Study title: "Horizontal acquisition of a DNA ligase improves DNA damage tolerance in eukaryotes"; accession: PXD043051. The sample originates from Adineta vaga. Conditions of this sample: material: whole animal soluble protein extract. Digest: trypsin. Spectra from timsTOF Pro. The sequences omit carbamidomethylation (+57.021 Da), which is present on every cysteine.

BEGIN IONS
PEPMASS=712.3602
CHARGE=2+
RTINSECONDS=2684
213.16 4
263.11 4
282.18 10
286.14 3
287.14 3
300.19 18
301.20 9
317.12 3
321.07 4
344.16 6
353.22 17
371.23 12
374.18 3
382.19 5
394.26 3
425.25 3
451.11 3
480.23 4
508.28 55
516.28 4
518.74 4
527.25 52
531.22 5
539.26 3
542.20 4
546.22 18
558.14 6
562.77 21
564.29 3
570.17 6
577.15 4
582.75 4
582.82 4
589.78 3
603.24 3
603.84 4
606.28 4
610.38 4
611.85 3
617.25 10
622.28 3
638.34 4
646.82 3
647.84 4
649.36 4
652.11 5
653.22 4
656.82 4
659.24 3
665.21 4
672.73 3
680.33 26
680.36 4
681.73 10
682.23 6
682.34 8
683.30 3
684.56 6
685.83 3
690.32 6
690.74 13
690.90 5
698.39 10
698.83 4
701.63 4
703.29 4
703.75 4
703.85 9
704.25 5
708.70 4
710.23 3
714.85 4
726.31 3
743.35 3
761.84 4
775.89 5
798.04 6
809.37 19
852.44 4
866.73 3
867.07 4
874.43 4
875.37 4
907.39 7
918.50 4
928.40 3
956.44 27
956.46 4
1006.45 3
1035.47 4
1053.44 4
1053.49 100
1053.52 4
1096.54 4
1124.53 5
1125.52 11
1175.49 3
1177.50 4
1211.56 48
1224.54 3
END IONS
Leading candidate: IVSAPFEGDPTYK (prob. 0.99)
Modified residues: none | Monoisotopic mass: 1422.7031 Da | Error: +1.9 ppm | Intensity explained: 56% | Bonds covered: 7 of 12 | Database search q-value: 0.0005 | Measured neutral mass: 1422.706 Da | Stretches of unproven order: I1-V2, G8-D9, P10-K13
Ion assignments: b2 = 213.16, b3-H2O = 282.18, b3 = 300.19, b4-H2O = 353.22, b4 = 371.23, y4 = 508.28, y9-NH3^2 = 518.74, y9^2 = 527.25, internal PFEGD = 546.22, y10^2 = 562.77, y11^2 = 606.28, y12-H2O^2 = 646.82, y6 = 680.33, p-NH3^2 = 703.85, y7 = 809.37, y8 = 956.44, y9-H2O = 1035.47, y9 = 1053.49, b11-H2O = 1096.54, y10 = 1124.53, y11 = 1211.56